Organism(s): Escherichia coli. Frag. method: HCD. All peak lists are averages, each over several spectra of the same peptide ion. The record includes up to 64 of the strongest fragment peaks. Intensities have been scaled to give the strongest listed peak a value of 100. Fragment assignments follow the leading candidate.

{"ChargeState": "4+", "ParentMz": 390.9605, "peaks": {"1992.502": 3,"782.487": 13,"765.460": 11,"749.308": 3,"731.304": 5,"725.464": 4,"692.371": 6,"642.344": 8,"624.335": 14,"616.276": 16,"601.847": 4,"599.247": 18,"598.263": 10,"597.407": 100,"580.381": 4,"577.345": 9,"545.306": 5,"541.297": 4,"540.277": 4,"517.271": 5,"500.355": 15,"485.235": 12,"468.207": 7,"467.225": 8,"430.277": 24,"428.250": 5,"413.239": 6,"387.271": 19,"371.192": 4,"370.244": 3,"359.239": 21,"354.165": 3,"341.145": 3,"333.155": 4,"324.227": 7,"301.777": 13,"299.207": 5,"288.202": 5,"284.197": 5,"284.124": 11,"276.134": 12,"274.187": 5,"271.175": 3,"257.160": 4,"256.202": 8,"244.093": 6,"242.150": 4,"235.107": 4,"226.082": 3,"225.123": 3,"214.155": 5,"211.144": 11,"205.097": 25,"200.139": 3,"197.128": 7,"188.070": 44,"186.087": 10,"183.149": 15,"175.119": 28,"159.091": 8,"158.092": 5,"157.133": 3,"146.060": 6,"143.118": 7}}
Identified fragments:
597.407,y5
175.119,y1
387.271,y3
500.355,y4
782.487,y7
485.235,b4
765.460,y7-NH3
467.225,b4-H2O
468.207,b4-NH3
324.227,int PLL
299.207,y5²⁺
158.092,y1-NH3
274.187,y2
214.155,a2
257.160,y2-NH3
242.150,b2
580.381,y5-NH3
333.155,int FGQ
371.192,b3
725.464,y6
354.165,b3-NH3
225.123,b2-NH3
370.244,y3-NH3
Putative peptide: QLENM(ox)FGQPLLVR, probability 0.99
Mods: oxidation on M5
Intensity explained: 42%
Protein match: HTH-type transcriptional regulator ArgP (argP, P0A8S1)
Protein positions: 41-53
Residues the ladder does not order: Q1-L2, M5-F6